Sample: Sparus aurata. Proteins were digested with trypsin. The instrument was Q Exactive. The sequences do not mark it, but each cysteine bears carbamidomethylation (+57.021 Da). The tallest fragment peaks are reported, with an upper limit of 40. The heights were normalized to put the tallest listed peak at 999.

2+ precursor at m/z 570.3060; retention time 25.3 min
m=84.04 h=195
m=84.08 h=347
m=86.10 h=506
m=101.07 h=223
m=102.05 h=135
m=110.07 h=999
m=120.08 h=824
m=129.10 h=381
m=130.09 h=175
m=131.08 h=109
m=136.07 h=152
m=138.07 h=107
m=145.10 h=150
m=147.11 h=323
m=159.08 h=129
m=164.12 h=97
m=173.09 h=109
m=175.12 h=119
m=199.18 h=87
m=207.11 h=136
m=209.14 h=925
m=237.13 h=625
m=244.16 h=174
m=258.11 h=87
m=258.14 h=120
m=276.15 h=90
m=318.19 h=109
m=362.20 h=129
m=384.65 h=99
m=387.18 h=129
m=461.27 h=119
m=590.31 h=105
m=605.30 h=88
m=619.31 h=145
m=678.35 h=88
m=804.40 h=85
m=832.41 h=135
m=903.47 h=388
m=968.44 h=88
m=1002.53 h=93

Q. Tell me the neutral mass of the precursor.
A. In daltons, 1138.597, from (m/z − 1.00728) × 2.

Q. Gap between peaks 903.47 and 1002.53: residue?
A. The gap equals 99.06 and corresponds to valine (V), which has a residue mass of 99.07.

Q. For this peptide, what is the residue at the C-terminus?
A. K, lysine.

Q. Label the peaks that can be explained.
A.
immonium E-18	84.04
immonium K-17	84.08
immonium L/I	86.10
immonium Q	101.07
immonium E	102.05
immonium H	110.07
y1-18	129.10
y1-17	130.09
int(AT-28)	145.10
y1	147.11
int(AT)	173.09
a2	209.14
b2	237.13
int(QE)	258.11
y2-18	258.14
y2	276.15
b3-18	318.19
y3-17	387.18
b6-18	605.30
y7	804.40
y8	903.47
y9	1002.53

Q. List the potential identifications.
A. HVVDATLQEK
Estimated probability: 0.99